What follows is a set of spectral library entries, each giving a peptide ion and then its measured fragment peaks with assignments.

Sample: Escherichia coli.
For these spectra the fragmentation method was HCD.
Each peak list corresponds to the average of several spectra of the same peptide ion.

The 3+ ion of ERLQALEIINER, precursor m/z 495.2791
{110.071, 59}
{120.081, 44}
{129.102, 52}
{130.086, 16}
{136.076, 39}
{145.097, 17}
{147.113, 28}
{155.081, 22}
{157.133, 16}
{173.092, 59}
{175.119, 65} "y1"
{185.165, 27}
{187.144, 22}
{197.128, 16}
{199.180, 100}
{201.087, 26}
{201.123, 18}
{215.139, 18}
{227.175, 57}
{229.154, 38}
{233.132, 15}
{322.187, 20}
{402.245, 15}
{418.206, 40} "y3"
{462.293, 23}
{515.331, 16}
{527.295, 18} "b4"
{531.286, 61} "y4"
{550.796, 23}
{570.337, 28} "a5"
{598.331, 68} "b5"
{644.373, 45} "y5"
{663.350, 43}
{687.378, 27}
{711.416, 20} "b6"
{762.419, 53}
{773.416, 49} "y6"
{800.462, 22}
{840.454, 38} "b7"
{963.523, 24}
ID confidence: 99%

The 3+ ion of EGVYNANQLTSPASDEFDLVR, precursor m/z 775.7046
{169.097, 26}
{175.119, 48} "y1"
{185.092, 39}
{187.071, 27} "b2"
{212.103, 39}
{213.087, 37}
{219.149, 69}
{230.113, 25}
{247.144, 57}
{286.139, 24} "b3"
{288.202, 20}
{301.779, 55}
{311.171, 22}
{342.129, 75}
{387.271, 32} "y3"
{389.181, 31}
{508.288, 20}
{637.331, 25}
{649.366, 26} "y5"
{663.324, 23}
{778.412, 30} "y6"
{793.420, 40}
{835.372, 38}
{876.383, 21} "b8"
{893.436, 24} "y7"
{898.473, 37}
{908.447, 38}
{934.498, 44}
{979.484, 55}
{980.473, 97} "y8"
{1051.504, 47} "y9"
{1092.567, 38}
{1120.486, 28}
{1148.558, 100} "y10"
{1177.508, 82}
{1209.625, 23}
{1221.608, 37}
{1235.589, 36} "y11"
{1304.608, 27}
{1336.637, 30} "y12"
ID confidence: 99%